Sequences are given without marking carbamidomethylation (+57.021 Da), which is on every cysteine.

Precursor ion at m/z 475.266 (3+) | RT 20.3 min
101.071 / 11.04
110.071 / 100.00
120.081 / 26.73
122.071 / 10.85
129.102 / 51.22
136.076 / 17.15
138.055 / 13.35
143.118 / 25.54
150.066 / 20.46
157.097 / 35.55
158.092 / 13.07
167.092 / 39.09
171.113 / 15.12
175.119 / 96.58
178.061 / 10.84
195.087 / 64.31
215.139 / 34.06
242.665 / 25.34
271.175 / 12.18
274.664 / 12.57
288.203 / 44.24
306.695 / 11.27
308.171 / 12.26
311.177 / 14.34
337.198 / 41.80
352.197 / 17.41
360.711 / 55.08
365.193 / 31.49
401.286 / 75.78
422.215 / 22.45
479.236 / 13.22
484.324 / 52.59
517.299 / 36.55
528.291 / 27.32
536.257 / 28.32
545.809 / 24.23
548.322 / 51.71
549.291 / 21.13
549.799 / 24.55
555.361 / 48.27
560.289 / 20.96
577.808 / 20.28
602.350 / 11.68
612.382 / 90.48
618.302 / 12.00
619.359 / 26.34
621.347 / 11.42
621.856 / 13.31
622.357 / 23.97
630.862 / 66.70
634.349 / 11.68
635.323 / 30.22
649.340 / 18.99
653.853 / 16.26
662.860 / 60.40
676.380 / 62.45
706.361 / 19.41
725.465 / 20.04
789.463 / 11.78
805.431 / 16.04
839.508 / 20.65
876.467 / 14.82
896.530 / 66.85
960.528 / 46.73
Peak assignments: y1 at 175.12, y2 at 288.20, y3 at 401.29, y4 at 548.32, y4++ at 274.66, y5 at 619.36, y6 at 676.38, y7 at 789.46, y9 at 960.53, y11++ at 577.81, y12++ at 634.35, y13++ at 662.86, b2 at 157.10, b7 at 635.32, b9 at 805.43, b10 at 876.47, y1-NH3 at 158.09, y2-NH3 at 271.18, y4-CH4SO at 484.32, y4-CH4SO++ at 242.67, y5-CH4SO at 555.36, y6-CH4SO at 612.38, y7-CH4SO at 725.47, y8-CH4SO at 839.51, y9-CH4SO at 896.53, y11-CH4SO++ at 545.81, y12-CH4SO++ at 602.35, y13-CH4SO++ at 630.86, b7-NH3 at 618.30, b12-NH3++ at 560.29, a2 at 129.10, internal GL-CO at 143.12, internal GH-CO at 167.09, internal GL at 171.11, internal GH at 195.09, internal LGH at 308.17, internal GLGH at 365.19, internal HGNL at 422.22, immonium H at 110.07
Proposed peptide: VGLGHGNLGAM(ox)LLR
Probability correct: 0.99
Lower-ranked matches: none
Modifications: oxidation on M11 | Chemical formula: C61H106N20O17S | Backbone bonds with an ion: 11 of 13 | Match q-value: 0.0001 | Order not fixed by the main ion series: G4-H5, G6-N7

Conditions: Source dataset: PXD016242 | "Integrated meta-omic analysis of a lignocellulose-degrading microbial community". Sample conditions: organism: SEM1b microbial consortium (Ruminiclostridium thermocellum, Coprothermobacter proteolyticus, Methanothermobacter thermautotrophicus and others); material: cells from culture; medium: spruce cellulose medium; time: 13 h. For digestion, trypsin was used. Instrument: Q Exactive, HCD.